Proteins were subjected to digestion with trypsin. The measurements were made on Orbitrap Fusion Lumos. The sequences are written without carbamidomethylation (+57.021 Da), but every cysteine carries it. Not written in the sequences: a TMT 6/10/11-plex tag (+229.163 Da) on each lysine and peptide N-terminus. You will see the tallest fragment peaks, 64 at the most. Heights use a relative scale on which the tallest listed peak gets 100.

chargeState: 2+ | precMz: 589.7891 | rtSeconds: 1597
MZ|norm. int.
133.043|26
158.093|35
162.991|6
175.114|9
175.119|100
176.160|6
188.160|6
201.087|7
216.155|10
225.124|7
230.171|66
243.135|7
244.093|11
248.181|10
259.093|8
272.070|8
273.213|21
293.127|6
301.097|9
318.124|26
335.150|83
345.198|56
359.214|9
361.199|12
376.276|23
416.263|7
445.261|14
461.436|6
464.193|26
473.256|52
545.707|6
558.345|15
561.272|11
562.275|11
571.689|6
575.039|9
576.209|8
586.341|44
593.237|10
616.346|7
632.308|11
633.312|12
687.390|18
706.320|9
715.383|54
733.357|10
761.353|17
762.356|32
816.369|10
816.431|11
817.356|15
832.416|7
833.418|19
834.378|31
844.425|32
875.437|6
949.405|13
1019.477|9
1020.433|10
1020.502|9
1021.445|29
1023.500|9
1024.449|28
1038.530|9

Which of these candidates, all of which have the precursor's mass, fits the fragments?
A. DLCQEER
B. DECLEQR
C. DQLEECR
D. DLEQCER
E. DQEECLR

C
The counts of b and y ions that match are 4 for A, 3 for B, 11 for C, 5 for D and 5 for E.

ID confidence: very strong, 99%
Peaks accounted for: y1 +R at 175.119, y2 +C at 335.150, y3 +E at 464.193, y4 +E at 593.237, y5 +L at 706.320, y6 +Q at 834.378, b1 +D at 345.198, b2 +Q at 473.256, b3 +L at 586.341, b4 +E at 715.383, b5 +E at 844.425, y1-NH3 at 158.093, y2-NH3 at 318.124, y4-NH3 at 576.209, y6-H2O at 816.369, y6-NH3 at 817.356, a2 at 445.261, a3 at 558.345, a4 at 687.390, a5 at 816.431, internal LE-H2O at 225.124, internal LE at 243.135, internal EE at 259.093, immonium C(cam) at 133.043, intact tag at 230.171
Likely co-fragmented peptide: DSEAELQR (2+, m/z 588.81): y3 at 416.263, b3 at 561.272, y5 at 616.346, b4 at 632.308, b5 at 761.353, y7 at 832.416